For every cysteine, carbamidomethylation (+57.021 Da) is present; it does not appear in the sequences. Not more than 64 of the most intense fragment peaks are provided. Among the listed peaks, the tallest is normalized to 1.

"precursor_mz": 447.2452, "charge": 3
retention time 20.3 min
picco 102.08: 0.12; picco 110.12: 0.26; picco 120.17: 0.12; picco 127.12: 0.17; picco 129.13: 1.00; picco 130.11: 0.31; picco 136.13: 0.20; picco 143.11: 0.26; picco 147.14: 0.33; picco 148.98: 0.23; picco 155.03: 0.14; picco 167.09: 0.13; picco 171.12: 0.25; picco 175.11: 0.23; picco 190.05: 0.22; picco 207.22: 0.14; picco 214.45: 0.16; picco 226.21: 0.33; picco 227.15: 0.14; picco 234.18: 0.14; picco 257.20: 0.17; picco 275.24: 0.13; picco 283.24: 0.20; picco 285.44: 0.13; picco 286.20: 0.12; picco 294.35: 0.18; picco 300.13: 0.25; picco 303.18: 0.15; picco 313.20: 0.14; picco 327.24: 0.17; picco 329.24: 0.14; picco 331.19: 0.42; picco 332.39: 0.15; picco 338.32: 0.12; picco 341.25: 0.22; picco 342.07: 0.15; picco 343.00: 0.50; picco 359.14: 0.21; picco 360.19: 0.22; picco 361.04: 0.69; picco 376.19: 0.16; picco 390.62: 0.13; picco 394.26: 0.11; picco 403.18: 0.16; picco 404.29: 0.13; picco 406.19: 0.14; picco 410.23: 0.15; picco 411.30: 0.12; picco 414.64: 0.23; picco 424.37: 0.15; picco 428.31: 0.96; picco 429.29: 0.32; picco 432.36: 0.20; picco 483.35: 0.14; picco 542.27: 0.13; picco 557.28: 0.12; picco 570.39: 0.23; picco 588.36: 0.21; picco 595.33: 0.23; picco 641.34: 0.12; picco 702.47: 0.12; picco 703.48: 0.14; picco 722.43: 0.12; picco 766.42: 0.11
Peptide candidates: {"VAGPKEASATPPSK": 0.99}
Modified residues: none; Calculated mass: 1338.7143 Da; Bonds covered: 7 of 13; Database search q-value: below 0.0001; Species: Mus musculus
Annotation:
| m/z | ion |
|---|---|
| 147.14 | y1+ |
| 234.18 | y2+ |
| 331.19 | y3+ |
| 428.31 | y4+ |
| 171.12 | b2+ |
| 327.24 | b7++ |
| 406.19 | b9++ |
| 129.13 | y1-H2O+ |
| 143.11 | a2+ |
| 429.29 | y4+ iso1 |

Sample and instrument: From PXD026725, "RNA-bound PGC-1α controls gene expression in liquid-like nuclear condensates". The sample was obtained from Mus musculus. Digestion was done with trypsin. Fragment tolerance: 0.5 m/z.